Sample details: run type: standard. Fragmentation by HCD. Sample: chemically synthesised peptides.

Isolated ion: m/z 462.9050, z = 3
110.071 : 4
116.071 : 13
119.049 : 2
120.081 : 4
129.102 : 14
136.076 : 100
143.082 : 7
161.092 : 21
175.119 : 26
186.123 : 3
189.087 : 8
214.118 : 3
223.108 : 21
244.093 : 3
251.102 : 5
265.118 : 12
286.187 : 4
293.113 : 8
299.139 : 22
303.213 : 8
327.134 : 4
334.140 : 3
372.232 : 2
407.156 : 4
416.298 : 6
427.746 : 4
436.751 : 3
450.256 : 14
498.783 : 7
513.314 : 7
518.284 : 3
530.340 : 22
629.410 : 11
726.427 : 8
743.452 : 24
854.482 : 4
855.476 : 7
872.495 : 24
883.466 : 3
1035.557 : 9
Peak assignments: 136.076 -> imm Y; 161.092 -> a(2); 175.119 -> y(1); 186.123 -> internal NV-28; 189.087 -> b(2); 214.118 -> internal NV; 223.108 -> internal SY-28; 244.093 -> internal EN; 251.102 -> internal SY; 265.118 -> internal YE-28; 286.187 -> y(2)-17; 293.113 -> internal YE; 299.139 -> internal YY-28; 303.213 -> y(2); 327.134 -> internal YY; 334.140 -> b(3)-18; 372.232 -> y(6)(2+); 407.156 -> internal YEN; 416.298 -> y(3); 427.746 -> y(7)-18(2+); 436.751 -> y(7)(2+); 513.314 -> y(4)-17; 518.284 -> y(8)(2+); 530.340 -> y(4); 629.410 -> y(5); 726.427 -> y(6)-17; 743.452 -> y(6); 854.482 -> y(7)-18; 872.495 -> y(7); 1035.557 -> y(8)
Match: TSYYENVNIKR [0.99]
Mods: none
Molecular formula: C61H95N17O20
Mass error: -0.5 ppm
Share of listed intensity explained: 84%
Backbone bonds with an ion: 9 of 10
Order not fixed by the main ion series: T1-S2